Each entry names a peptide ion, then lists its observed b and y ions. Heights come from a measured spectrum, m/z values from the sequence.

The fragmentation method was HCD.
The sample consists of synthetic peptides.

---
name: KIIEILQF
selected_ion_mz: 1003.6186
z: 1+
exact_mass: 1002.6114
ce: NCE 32
mz: [242.186, 294.145, 355.270, 407.229, 484.313, 597.397, 710.481, 838.540]
intensity: [11, 12, 28, 8, 43, 100, 73, 41]
ann: ["b2", "y2", "b3", "y3", "b4", "b5", "b6", "b7"]

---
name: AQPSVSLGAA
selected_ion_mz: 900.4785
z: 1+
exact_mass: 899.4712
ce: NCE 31
mz: [200.103, 218.114, 297.156, 331.198, 384.188, 418.230, 483.256, 517.298, 570.288, 683.372, 701.383, 740.394, 811.431]
intensity: [62, 11, 7, 7, 6, 12, 14, 9, 14, 35, 100, 13, 16]
ann: ["b2", "y3", "b3", "y4", "b4", "y5", "b5", "y6", "b6", "b7", "y8", "b8", "b9"]

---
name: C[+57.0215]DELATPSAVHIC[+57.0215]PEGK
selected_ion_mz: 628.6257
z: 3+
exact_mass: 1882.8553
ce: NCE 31
mz: [147.113, 204.134, 276.065, 405.107, 420.705, 430.230, 470.239, 505.758, 518.192, 549.274, 590.260, 591.266, 597.800, 648.324, 683.843, 703.344, 740.385, 804.906, 840.403, 862.420, 939.472, 1010.509, 1097.541, 1194.594]
intensity: [8, 18, 45, 59, 10, 20, 2, 4, 9, 7, 21, 5, 100, 36, 23, 14, 9, 10, 28, 2, 9, 6, 6, 29]
ann: ["y1", "y2", "b2", "b3", "y7^2", "y4", "y8^2", "y9^2", "b4", "y10^2", "y5", "b11^2", "y11^2", "y12^2", "y13^2", "y6", "y14^2", "y15^2", "y7", "y16^2", "y8", "y9", "y10", "y11"]

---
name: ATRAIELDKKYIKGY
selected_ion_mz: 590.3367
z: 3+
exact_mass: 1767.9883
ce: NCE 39
mz: [173.092, 182.081, 239.103, 257.161, 329.193, 367.198, 400.230, 450.271, 480.282, 499.785, 513.314, 563.833, 564.327, 642.357, 643.345, 645.364, 701.906, 755.441, 771.440, 870.468, 998.563, 1126.658]
intensity: [12, 57, 31, 4, 15, 62, 15, 8, 12, 5, 24, 10, 7, 96, 35, 30, 13, 21, 10, 100, 25, 7]
ann: ["b2", "y1", "y2", "b5^2", "b3", "y3", "b4", "y7^2", "y4", "b9^2", "b5", "b10^2", "y9^2", "b6", "y5", "b11^2", "b12^2", "b7", "y6", "b8", "b9", "b10"]

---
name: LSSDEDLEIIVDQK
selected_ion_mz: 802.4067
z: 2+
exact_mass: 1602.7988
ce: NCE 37
mz: [147.113, 201.123, 275.171, 390.198, 403.182, 489.267, 532.225, 602.351, 647.252, 715.435, 844.477, 957.562, 1002.463, 1072.589]
intensity: [54, 80, 92, 97, 18, 92, 11, 100, 20, 51, 40, 19, 12, 14]
ann: ["y1", "b2", "y2", "y3", "b4", "y4", "b5", "y5", "b6", "y6", "y7", "y8", "b9", "y9"]

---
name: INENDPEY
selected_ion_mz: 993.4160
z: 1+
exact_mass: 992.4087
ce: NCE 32
mz: [228.134, 311.124, 357.177, 408.177, 471.220, 523.203, 586.247, 812.342]
intensity: [32, 9, 19, 100, 6, 13, 19, 5]
ann: ["b2", "y2", "b3", "y3", "b4", "y4", "b5", "b7"]

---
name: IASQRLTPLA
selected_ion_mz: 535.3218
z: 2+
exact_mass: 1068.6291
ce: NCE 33
mz: [185.128, 203.139, 272.160, 278.664, 300.192, 335.206, 385.730, 401.239, 434.256, 490.798, 556.320, 669.404, 670.425, 770.452, 798.483, 867.505, 885.515, 956.552, 980.589]
intensity: [42, 10, 3, 1, 81, 3, 17, 7, 41, 4, 10, 9, 5, 100, 5, 9, 69, 36, 5]
ann: ["b2", "y2", "b3", "b5^2", "y3", "b6^2", "b7^2", "y4", "b8^2", "b9^2", "b5", "b6", "y6", "b7", "y7", "b8", "y8", "y9", "b9"]

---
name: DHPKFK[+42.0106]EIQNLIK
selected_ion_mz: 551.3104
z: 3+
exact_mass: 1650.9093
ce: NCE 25
mz: [147.113, 253.093, 260.197, 398.211, 462.732, 514.311, 519.274, 583.304, 587.845, 615.382, 640.325, 651.893, 696.867, 700.419, 728.466, 753.409, 857.509, 1174.683]
intensity: [5, 32, 2, 2, 2, 1, 2, 1, 1, 3, 7, 2, 9, 100, 3, 3, 3, 2]
ann: ["y1", "b2", "y2", "b6^2", "b7^2", "y8^2", "b8^2", "b9^2", "y9^2", "y5", "b10^2", "y10^2", "b11^2", "y11^2", "y6", "b12^2", "y7", "y9"]

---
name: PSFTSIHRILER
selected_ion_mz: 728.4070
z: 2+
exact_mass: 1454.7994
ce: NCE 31
mz: [175.119, 185.092, 304.162, 332.160, 417.246, 433.208, 512.307, 530.330, 562.830, 636.365, 641.351, 679.881, 770.383, 823.490, 926.484, 1023.606, 1039.568, 1152.652, 1281.695]
intensity: [100, 11, 6, 8, 5, 8, 8, 13, 5, 14, 14, 14, 4, 4, 6, 4, 6, 5, 54]
ann: ["y1", "b2", "y2", "b3", "y3", "b4", "y8^2", "y4", "y9^2", "y10^2", "b11^2", "y11^2", "b7", "y6", "b8", "y8", "b9", "b10", "b11"]

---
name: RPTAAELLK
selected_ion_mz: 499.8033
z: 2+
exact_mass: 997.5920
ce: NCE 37
mz: [147.113, 254.161, 260.197, 313.666, 373.281, 426.246, 497.283, 626.326, 739.410, 842.498, 852.494]
intensity: [43, 4, 15, 4, 3, 3, 12, 100, 58, 2, 17]
ann: ["y1", "b2", "y2", "b6^2", "y3", "b4", "b5", "b6", "b7", "y8", "b8"]

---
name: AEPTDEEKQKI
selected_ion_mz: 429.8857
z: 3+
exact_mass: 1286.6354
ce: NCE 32
mz: [132.102, 201.087, 260.197, 323.200, 387.721, 388.255, 445.235, 495.759, 516.350, 544.285, 645.393, 774.436, 889.463, 990.510]
intensity: [18, 87, 37, 3, 8, 11, 13, 39, 21, 100, 18, 18, 45, 53]
ann: ["y1", "b2", "y2", "y5^2", "y6^2", "y3", "y7^2", "y8^2", "y4", "y9^2", "y5", "y6", "y7", "y8"]